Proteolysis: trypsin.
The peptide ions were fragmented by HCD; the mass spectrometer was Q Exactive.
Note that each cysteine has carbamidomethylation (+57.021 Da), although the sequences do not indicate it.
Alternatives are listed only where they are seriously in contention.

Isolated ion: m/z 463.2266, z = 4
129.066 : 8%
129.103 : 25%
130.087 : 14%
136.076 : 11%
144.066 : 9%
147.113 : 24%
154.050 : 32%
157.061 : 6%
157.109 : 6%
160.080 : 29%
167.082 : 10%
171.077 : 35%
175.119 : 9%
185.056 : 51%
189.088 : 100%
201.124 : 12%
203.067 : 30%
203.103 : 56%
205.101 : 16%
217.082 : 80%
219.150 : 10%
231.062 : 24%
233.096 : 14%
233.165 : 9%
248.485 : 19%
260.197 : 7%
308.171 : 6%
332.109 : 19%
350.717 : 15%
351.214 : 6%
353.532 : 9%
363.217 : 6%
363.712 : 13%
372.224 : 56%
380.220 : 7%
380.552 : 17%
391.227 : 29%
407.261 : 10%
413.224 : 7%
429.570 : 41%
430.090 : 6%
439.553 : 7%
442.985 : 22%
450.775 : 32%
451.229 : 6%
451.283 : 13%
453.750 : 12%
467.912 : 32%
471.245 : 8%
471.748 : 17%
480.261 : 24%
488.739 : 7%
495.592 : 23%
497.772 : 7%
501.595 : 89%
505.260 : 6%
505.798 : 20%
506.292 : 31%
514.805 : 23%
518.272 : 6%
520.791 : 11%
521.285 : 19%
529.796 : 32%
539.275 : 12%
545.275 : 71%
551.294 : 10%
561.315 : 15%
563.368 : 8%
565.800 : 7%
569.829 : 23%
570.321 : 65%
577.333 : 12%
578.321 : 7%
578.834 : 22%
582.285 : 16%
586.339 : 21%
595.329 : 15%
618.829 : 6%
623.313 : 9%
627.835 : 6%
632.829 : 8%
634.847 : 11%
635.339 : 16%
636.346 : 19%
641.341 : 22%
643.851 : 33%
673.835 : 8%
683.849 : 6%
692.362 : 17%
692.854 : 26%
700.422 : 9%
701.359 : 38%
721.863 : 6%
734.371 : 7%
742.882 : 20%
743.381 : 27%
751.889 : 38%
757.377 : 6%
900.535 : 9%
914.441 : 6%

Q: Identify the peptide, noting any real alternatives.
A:
  SEMTDDLVTDARGRGAR - 99%

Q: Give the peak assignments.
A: 189.088 -> a2 | 501.595 -> y14(3+) | 217.082 -> b2 | 545.275 -> y15(3+) | 372.224 -> y7(2+) | 429.570 -> y12(3+) | 751.889 -> y14(2+) | 701.359 -> y13(2+) | 643.851 -> y12(2+) | 529.796 -> y10(2+) | 467.912 -> y13(3+) | 203.067 -> int(DD-28) | 391.227 -> y11(3+) | 743.381 -> y14-17(2+) | 692.854 -> y13-17(2+) | 480.261 -> y9(2+) | 231.062 -> int(DD) | 586.339 -> y11(2+) | 742.882 -> y14-18(2+) | 332.109 -> int(TDD) | 521.285 -> y10-17(2+) | 248.485 -> y7(3+) | 471.748 -> y9-17(2+) | 692.362 -> y13-18(2+) | 635.339 -> y12-17(2+) | 205.101 -> int(MT-28) | 233.096 -> int(MT) | 363.712 -> y7-17(2+) | 201.124 -> int(VT) | 577.333 -> y11-18(2+) | 634.847 -> y12-18(2+) | 520.791 -> y10-18(2+) | 175.119 -> y1 | 353.532 -> y10(3+) | 129.066 -> int(GA) | 157.109 -> y1-18

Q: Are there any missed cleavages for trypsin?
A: Missed cleavage count: 2; located after R12 and R14.

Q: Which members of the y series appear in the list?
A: y1, y7, y9, y10, y11, y12, y13, y14 and y15.